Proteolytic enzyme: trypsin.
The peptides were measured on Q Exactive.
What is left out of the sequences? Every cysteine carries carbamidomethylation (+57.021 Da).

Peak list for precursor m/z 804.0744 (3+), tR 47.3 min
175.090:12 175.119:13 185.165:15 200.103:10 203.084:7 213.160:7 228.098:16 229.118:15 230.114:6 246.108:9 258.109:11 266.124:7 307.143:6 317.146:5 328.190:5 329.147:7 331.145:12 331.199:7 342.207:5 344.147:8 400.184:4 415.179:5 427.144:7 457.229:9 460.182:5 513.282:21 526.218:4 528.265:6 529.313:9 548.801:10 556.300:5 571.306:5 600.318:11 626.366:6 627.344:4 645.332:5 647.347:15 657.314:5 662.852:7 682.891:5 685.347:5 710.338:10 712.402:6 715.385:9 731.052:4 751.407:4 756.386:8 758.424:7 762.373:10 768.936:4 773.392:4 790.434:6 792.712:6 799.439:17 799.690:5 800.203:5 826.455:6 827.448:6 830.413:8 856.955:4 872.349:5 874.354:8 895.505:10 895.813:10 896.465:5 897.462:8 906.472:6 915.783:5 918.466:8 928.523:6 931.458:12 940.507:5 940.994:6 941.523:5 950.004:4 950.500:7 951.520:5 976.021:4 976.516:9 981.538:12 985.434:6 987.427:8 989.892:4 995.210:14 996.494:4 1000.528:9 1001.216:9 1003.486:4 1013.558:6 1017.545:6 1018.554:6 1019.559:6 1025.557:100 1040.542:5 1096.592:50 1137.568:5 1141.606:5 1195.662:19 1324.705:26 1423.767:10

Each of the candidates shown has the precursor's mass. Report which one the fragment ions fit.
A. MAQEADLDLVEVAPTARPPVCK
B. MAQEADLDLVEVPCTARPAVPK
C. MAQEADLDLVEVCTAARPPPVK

Selected: A, MAQEADLDLVEVAPTARPPVCK. Match counts for b and y ions: 22 for A, 17 for B and 17 for C.

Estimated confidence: 0.99
Identified fragments: y2 (307.143); y5 (600.318); y7 (827.448); y9 (1025.557); y9^2 (513.282); y10 (1096.592); y10^2 (548.801); y11 (1195.662); y12 (1324.705); y12^2 (662.852); y13 (1423.767); y13^2 (712.402); y14^2 (768.936); y15^2 (826.455); y17^2 (940.507); y18^2 (976.021); y19^2 (1040.542); b2 (203.084); b3 (331.145); b4 (460.182); b8 (874.354); b9 (987.427); a2 (175.090); internal DLV (328.190); internal AQE (329.147); internal DLD (344.147); internal AQEA (400.184); internal DLDL (457.229); y18^2 iso1 (976.516)